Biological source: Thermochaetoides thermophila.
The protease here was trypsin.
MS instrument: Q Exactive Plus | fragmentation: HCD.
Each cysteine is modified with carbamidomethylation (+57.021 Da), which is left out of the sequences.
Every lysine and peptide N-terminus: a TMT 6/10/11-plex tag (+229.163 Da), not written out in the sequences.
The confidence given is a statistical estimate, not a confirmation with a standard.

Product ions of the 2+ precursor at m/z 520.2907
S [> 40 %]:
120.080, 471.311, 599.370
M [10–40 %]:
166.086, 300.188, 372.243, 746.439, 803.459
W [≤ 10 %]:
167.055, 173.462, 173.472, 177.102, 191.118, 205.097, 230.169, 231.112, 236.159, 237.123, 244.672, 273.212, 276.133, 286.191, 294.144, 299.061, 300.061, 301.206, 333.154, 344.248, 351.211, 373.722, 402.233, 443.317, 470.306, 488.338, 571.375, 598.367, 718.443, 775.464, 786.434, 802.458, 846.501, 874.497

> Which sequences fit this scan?
AAVQFGAF
Estimated confidence: 99%

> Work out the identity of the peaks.
y1 (166.086) | y2 (237.123) | y3 (294.144) | b1 (301.206) | b2 (372.243) | b3 (471.311) | b4 (599.370) | b5 (746.439) | b6 (803.459) | b7 (874.497) | y3-18 (276.133) | b6-17 (786.434) | a1 (273.212) | a2 (344.248) | a3 (443.317) | a4 (571.375) | a5 (718.443) | a6 (775.464) | a7 (846.501) | int(FG-28) (177.102) | int(FG) (205.097) | int(QFG) (333.154) | Imm-F (120.080) | whole tag (230.169)

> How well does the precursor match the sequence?
A theoretical m/z of 520.2923 puts the error at -3.1 ppm.